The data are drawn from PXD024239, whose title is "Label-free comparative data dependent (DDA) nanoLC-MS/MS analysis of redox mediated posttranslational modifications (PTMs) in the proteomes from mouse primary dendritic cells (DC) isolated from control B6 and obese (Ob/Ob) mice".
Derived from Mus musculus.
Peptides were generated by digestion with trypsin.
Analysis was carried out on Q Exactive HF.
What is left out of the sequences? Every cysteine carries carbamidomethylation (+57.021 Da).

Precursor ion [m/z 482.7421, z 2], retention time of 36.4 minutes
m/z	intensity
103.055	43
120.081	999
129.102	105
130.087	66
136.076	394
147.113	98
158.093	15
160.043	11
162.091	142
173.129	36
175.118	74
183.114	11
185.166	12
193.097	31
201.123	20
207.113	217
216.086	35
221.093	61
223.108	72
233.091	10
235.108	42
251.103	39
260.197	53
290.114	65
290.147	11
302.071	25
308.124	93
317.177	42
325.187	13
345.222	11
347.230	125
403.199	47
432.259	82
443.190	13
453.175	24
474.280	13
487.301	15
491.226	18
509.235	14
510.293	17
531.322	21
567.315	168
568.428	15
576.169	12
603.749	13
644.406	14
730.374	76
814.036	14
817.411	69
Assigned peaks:
y1	147.113
y2	260.197
y3	347.230
y4	510.293
y5	567.315
y6	730.374
y7	817.411
b2	235.108
y1-H2O	129.102
y1-NH3	130.087
a2	207.113
internal SL-CO	173.129
internal SL-H2O	183.114
internal YG-CO	193.097
internal SL	201.123
internal YG	221.093
internal SY-CO	223.108
internal SY-H2O	233.091
internal SY	251.103
internal SYG-H2O	290.114
internal SYG	308.124
imm(F)	120.081
imm(Y)	136.076
Possible peptides:
  FSYGYSLK | 99%
Modifications: none
Chemical formula: C47H65N9O13
Monoisotopic mass: 963.4702 Da
Precursor error: -0.6 ppm
Explained intensity: 79%
Cleavages seen: 7 of 7
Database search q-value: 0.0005
Neutral mass: 963.470 Da
Order not fixed by the main ion series: none